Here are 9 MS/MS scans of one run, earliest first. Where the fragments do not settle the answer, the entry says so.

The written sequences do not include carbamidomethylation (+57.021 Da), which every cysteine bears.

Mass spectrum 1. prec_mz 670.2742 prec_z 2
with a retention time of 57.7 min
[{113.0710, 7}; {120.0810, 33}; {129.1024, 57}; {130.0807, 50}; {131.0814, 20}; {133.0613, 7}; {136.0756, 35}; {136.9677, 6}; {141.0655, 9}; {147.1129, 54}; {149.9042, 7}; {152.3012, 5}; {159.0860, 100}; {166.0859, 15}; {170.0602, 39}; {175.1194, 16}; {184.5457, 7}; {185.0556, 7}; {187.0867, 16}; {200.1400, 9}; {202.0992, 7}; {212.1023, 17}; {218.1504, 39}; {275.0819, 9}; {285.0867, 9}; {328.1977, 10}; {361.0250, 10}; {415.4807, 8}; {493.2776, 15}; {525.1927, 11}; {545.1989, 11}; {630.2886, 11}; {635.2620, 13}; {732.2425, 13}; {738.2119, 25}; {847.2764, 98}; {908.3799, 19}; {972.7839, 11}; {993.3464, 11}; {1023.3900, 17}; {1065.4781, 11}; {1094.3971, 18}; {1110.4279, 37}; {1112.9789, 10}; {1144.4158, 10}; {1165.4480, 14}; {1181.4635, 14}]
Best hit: ASASDYDDFQAK with a sodium ion in place of a proton (+21.982 Da) (unlocalised)
Reliability: fairly high, 90%
Identified fragments: immonium F at 120.0810; y1-H2O at 129.1024; a2 at 131.0814; immonium Y at 136.0756; b2-H2O at 141.0655; y1 at 147.1129; y2-H2O at 200.1400; b3-H2O at 212.1023; y2 at 218.1504; internal D[Cation:Na]F at 285.0867; y3-H2O at 328.1977; y4 at 493.2776; y5 at 630.2886; b8 at 847.2764; y7 at 908.3799; y8 at 1023.3900; y9 at 1110.4279; y10 at 1181.4635

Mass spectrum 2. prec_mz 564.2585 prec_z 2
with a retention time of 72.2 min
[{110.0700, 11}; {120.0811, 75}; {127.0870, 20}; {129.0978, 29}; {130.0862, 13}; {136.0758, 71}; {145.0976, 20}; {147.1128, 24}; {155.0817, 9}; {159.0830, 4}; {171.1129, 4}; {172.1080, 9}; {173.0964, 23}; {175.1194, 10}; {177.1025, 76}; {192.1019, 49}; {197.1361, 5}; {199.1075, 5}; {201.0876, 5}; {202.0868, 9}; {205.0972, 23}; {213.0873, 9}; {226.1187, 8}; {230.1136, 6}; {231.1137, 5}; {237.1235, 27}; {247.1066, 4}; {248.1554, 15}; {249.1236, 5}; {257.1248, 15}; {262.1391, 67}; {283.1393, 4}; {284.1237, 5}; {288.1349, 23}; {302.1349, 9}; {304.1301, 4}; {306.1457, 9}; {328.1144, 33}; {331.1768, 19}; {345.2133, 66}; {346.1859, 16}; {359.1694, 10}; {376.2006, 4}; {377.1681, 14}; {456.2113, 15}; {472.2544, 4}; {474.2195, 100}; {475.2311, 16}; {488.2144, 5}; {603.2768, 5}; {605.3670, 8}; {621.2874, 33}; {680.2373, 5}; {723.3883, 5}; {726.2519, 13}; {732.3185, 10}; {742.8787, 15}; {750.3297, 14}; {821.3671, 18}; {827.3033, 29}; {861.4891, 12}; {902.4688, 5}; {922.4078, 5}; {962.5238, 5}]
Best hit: GFTAEFPDDK as its M+1 isotope
Reliability: high, 99%
Formula: C51H71N11O18; Share of listed intensity explained: 51%; Order not shown by the fragments: G1-F2
Identified fragments: immonium F at 120.0811; y1-NH3 at 130.0862; y1 at 147.1128; a2 at 177.1025; internal AE at 201.0876; b2 at 205.0972; internal PD at 213.0873; internal FT-H2O at 231.1137; internal FT at 249.1236; y2 at 262.1391; internal TAE-H2O at 284.1237; b3-H2O at 288.1349; internal TAE at 302.1349; b3 at 306.1457; internal PDD at 328.1144; b4-H2O at 359.1694; y3 at 377.1681; y4-H2O at 456.2113; y4 at 474.2195; b5-H2O at 488.2144; y5-H2O at 603.2768; y5 at 621.2874; y6-H2O at 732.3185; y6 at 750.3297; y7 at 821.3671; y8 at 922.4078

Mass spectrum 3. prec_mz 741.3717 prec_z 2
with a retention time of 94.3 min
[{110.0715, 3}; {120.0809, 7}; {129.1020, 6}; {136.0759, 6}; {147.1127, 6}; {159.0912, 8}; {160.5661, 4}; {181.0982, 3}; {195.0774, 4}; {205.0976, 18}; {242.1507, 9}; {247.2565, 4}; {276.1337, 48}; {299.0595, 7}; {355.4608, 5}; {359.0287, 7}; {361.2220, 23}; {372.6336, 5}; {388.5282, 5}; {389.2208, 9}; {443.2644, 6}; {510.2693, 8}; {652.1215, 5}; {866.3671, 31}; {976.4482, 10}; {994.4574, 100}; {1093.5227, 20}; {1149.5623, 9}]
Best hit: FGALVPSTPEGAWK with a sodium ion in place of a proton (+21.982 Da); the site is not settled
Reliability: low, 40%
Identified fragments: immonium F at 120.0809; y1-H2O at 129.1020; y1 at 147.1127; immonium W at 159.0912; b2 at 205.0976; internal GAL at 242.1507; b3 at 276.1337; a4 at 361.2220; b4 at 389.2208; y9-H2O at 976.4482; y9 at 994.4574; y10 at 1093.5227; b12 at 1149.5623

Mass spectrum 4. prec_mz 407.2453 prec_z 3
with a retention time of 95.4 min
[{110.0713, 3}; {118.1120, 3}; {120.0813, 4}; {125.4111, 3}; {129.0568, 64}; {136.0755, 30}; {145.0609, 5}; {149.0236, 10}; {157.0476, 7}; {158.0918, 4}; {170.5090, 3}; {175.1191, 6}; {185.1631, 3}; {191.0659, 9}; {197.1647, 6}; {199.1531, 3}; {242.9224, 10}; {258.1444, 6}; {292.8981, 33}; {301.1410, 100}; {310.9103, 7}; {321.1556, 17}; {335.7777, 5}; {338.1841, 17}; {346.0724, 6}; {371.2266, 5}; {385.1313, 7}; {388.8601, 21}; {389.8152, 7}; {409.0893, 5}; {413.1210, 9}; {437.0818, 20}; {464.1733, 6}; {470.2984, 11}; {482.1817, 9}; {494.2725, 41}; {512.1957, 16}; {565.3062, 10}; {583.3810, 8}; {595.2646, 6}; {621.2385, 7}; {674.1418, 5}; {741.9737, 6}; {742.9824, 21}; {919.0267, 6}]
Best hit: KEVILAAGVYR as its M+1 isotope
Reliability: high, 99%
Formula: C56H95N15O15; Share of listed intensity explained: 26%; Order not shown by the fragments: K1-E2, V3-I4, G8-V9
Identified fragments: immonium Y at 136.0755; y1-NH3 at 158.0918; y1 at 175.1191; b2 at 258.1444; y2-NH3 at 321.1556; y2 at 338.1841; b4 at 470.2984; y4 at 494.2725; y5 at 565.3062; b5 at 583.3810

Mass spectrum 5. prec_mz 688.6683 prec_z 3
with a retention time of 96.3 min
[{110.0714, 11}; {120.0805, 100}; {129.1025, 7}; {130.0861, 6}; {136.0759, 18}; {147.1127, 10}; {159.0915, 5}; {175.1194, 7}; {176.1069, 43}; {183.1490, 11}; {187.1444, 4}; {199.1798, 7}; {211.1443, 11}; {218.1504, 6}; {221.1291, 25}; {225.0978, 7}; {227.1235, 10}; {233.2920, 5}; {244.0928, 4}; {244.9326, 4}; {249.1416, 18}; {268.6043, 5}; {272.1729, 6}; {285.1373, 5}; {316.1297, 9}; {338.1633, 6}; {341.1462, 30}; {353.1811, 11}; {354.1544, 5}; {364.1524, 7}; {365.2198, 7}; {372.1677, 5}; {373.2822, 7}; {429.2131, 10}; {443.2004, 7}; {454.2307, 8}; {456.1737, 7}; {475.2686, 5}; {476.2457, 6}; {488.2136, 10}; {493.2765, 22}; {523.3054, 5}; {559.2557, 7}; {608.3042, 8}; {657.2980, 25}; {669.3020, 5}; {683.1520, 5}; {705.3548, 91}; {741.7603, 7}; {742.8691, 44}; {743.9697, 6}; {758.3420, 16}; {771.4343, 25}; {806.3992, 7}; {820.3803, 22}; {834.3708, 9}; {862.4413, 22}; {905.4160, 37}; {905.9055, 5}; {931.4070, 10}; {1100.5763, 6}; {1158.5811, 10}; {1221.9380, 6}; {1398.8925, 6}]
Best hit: FTDVSHFAPLQDPDQFAK as its M+1 isotope
Reliability: high, 99%
Formula: C95H135N23O29; Share of listed intensity explained: 60%; Order not shown by the fragments: F1-D3, V4-F7, P9-Q11
Identified fragments: immonium H at 110.0714; immonium F at 120.0805; y1-H2O at 129.1025; y1-NH3 at 130.0861; y1 at 147.1127; internal PL-CO at 183.1490; internal PL at 211.1443; y2 at 218.1504; a2 at 221.1291; internal SH at 225.0978; internal QD at 244.0928; internal HF at 285.1373; internal QDP at 341.1462; y6++ at 353.1811; internal SHF-H2O at 354.1544; b3 at 364.1524; y3 at 365.2198; internal SHF at 372.1677; internal SHFA at 443.2004; internal PLQD at 454.2307; internal QDPD at 456.1737; y4-H2O at 475.2686; y4-NH3 at 476.2457; internal PDQF at 488.2136; y4 at 493.2765; y5 at 608.3042; b6-H2O at 669.3020; y6 at 705.3548; y7 at 820.3803; b7 at 834.3708; b8 at 905.4160; y8-NH3 at 931.4070; y10 at 1158.5811

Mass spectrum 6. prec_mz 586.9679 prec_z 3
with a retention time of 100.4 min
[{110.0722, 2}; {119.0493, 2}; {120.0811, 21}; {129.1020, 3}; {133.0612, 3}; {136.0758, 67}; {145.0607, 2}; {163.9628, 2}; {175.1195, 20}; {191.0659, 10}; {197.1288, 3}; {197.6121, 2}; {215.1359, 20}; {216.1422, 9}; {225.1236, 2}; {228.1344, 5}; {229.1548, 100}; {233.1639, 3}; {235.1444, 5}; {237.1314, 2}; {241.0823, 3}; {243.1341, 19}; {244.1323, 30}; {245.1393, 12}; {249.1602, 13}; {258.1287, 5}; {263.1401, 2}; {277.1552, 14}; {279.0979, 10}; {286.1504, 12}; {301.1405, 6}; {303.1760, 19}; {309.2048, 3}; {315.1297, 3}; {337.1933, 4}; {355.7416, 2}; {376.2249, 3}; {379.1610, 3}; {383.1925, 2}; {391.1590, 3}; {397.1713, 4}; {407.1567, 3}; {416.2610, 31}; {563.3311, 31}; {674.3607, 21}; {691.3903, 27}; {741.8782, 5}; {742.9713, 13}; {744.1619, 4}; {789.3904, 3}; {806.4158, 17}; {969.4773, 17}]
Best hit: IYVQEGVYDQFIQR as its M+1 isotope
Reliability: high, 99%
Formula: C81H120N20O24; Share of listed intensity explained: 55%; Order not shown by the fragments: I1-Y2, Q4-V7
Identified fragments: immonium F at 120.0811; immonium Y at 136.0758; y1 at 175.1195; internal VQ at 228.1344; internal YV-CO at 235.1444; a2 at 249.1602; internal YV at 263.1401; b2 at 277.1552; internal YD at 279.0979; y2-NH3 at 286.1504; y2 at 303.1760; internal QEG at 315.1297; b3 at 376.2249; internal DQF at 391.1590; internal YDQ at 407.1567; y3 at 416.2610; y4 at 563.3311; y5-NH3 at 674.3607; y5 at 691.3903; y6-NH3 at 789.3904; y6 at 806.4158; y7 at 969.4773

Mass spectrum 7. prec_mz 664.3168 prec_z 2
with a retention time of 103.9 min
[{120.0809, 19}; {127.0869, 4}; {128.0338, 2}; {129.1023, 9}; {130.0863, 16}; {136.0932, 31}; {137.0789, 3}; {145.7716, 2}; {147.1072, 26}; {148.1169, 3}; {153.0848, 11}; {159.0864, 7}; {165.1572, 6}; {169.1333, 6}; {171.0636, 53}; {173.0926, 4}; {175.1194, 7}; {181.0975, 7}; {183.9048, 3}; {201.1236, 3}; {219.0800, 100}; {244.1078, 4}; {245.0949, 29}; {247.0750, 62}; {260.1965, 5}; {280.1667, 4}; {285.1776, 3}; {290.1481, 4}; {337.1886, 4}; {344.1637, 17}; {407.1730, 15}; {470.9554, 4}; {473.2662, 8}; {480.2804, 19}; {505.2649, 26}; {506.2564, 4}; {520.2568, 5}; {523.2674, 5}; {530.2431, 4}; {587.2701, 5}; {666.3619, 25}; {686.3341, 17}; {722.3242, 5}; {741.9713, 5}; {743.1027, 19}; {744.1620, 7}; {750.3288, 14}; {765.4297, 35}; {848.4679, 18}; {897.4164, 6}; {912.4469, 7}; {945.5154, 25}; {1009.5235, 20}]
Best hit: DMAPM[Oxidation]VWGYIK as its M+1 isotope
Reliability: high, 99%
Formula: C61H91N13O16S2; Share of listed intensity explained: 61%; Order not shown by the fragments: D1-M2, P4-M5, G8-Y9, I10-K11
Identified fragments: y1-H2O at 129.1023; y1-NH3 at 130.0863; a2 at 219.0800; internal WG at 244.1078; internal PM[Oxidation] at 245.0949; b2 at 247.0750; y2 at 260.1965; internal PM[Oxidation]V at 344.1637; internal WGY at 407.1730; y8-CH4SO++ at 473.2662; y4 at 480.2804; y8++ at 505.2649; internal WGYI at 520.2568; internal PM[Oxidation]VW at 530.2431; y5 at 666.3619; internal PM[Oxidation]VWGY at 750.3288; y6 at 765.4297; y7-CH4SO at 848.4679; y8-CH4SO at 945.5154; y8 at 1009.5235

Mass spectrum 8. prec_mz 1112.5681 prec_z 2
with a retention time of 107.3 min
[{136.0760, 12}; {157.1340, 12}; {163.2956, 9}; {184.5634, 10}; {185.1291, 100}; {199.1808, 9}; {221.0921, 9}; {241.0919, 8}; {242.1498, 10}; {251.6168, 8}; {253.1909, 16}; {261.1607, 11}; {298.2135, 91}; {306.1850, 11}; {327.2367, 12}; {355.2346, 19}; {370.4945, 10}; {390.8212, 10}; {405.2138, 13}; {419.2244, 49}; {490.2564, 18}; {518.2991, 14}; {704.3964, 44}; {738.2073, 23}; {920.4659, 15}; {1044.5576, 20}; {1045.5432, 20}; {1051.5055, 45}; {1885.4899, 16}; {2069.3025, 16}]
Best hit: IALIGYSQGGNVMTDTLAGGTGK
Reliability: fairly high, 90%
Formula: C95H158N26O33S; Share of listed intensity explained: 64%; Order not shown by the fragments: I1-A2, I4-V12, T14-D15, T16-L17, G19-K23
Identified fragments: immonium Y at 136.0760; a2 at 157.1340; b2 at 185.1291; internal GY at 221.0921; internal LAG at 242.1498; b3 at 298.2135; internal ALIG at 355.2346; y5 at 419.2244; y6 at 490.2564; y8 at 704.3964; y10 at 920.4659; y11 at 1051.5055

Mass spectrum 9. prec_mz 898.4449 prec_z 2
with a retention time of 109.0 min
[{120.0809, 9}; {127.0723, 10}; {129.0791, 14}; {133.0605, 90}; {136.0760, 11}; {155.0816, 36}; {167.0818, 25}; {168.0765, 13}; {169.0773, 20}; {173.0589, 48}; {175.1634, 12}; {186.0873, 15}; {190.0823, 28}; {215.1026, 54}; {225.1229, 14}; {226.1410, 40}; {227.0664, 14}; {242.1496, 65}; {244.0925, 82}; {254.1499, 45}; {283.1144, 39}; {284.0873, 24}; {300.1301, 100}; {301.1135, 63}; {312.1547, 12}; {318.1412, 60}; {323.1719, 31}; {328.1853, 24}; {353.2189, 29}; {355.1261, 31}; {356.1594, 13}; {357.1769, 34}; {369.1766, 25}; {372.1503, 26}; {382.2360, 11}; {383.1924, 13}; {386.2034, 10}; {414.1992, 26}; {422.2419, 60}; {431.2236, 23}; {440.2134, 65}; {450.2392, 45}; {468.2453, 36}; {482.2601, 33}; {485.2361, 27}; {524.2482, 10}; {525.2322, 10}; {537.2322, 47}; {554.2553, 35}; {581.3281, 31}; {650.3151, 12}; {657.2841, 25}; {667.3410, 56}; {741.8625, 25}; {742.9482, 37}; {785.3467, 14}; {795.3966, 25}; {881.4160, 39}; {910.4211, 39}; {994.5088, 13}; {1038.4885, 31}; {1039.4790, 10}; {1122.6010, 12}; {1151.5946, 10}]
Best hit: VDLPGVGENLQDQLQGN
Reliability: high, 99%
Formula: C75H122N22O29; Share of listed intensity explained: 44%; Order not shown by the fragments: V1-D2, P4-G5, G7-L10, Q11-Q13
Identified fragments: y1 at 133.0605; y2-NH3 at 173.0589; y2 at 190.0823; b2 at 215.1026; internal PGV at 254.1499; y3-H2O at 300.1301; y3-NH3 at 301.1135; y3 at 318.1412; b3 at 328.1853; internal ENL at 357.1769; internal QDQ at 372.1503; internal DLPG at 383.1924; y4-NH3 at 414.1992; y4 at 431.2236; internal PGVGE at 440.2134; b5 at 482.2601; internal ENLQ at 485.2361; internal PGVGEN at 554.2553; b6 at 581.3281; y6-NH3 at 657.2841; y7-NH3 at 785.3467; b10 at 994.5088

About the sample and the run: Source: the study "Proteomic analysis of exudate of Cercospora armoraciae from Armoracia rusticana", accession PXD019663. Origin (species): Cercospora armoraciae. Exudate collected after 20 days on PDA; cold acetone precipitation, urea/SDS solubilisation, DTT/iodoacetamide, filter-aided trypsin digestion; nano-LC C18 120 min gradient on Q Exactive, data-dependent HCD MS/MS, label-free. Conditions of this sample: material: hyphal exudate droplets; medium: potato dextrose agar; time: 20 days growth. The protease here was trypsin. The data come from Orbitrap Fusion Lumos.